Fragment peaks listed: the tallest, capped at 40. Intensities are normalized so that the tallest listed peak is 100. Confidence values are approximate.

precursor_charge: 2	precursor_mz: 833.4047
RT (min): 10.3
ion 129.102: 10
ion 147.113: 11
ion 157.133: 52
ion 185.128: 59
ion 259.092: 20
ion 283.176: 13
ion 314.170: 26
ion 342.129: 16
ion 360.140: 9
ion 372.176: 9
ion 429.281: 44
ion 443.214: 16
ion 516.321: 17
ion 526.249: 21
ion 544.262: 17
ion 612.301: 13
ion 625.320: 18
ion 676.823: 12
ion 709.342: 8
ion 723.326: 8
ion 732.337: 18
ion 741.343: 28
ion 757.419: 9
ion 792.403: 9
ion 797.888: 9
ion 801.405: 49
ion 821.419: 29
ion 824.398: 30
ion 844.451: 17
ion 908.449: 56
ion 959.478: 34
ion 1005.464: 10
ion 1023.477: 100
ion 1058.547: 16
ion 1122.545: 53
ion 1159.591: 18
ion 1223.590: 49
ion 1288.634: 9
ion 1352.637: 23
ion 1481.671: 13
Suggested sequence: ALEETVDSGTM[Oxidation]SPGKK - 0.99
PTMs: oxidation on M11
Calculated monoisotopic mass: 1664.7927 Da
Error: +1.3 ppm
Backbone bonds with an ion: 10 of 15
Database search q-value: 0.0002
Protein match: Rootletin (CROCC, A0A2B4S4W2)
Position in protein: 1518-1533
Protein's organism: Stylophora pistillata
Observed mass: 1664.795 Da
Peak labels:
129.10,y1-H2O
147.11,y1
157.13,a2
185.13,b2
259.09,internal EE
283.18,internal PGK
314.17,b3
342.13,internal EET-H2O
360.14,internal EET
372.18,internal LEE
429.28,y4
443.21,b4
526.25,b5-H2O
544.26,b5
612.30,y12++
625.32,b6-H2O
676.82,y13++
709.34,y14-CH4SO++
732.34,y14-H2O++
741.34,y14++
757.42,y8-CH4SO
797.89,y15++
801.41,precursor-CH4SO++
821.42,y8
824.40,precursor-H2O++
844.45,y9-CH4SO
908.45,y9
959.48,y10-CH4SO
1005.46,y10-H2O
1023.48,y10
1058.55,y11-CH4SO
1122.55,y11
1159.59,y12-CH4SO
1223.59,y12
1288.63,y13-CH4SO
1352.64,y13
1481.67,y14

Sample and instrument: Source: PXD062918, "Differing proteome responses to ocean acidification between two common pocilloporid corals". The biological source of the sample is Stylophora pistillata. Sample details: material: whole body tissue; treatment: seawater pCO2 ~940 ppm; time: 62 days; medium: seawater at 28 C; method: Q Exactive HF, label-free. Protease for the digest: trypsin. Peptides were fragmented with HCD.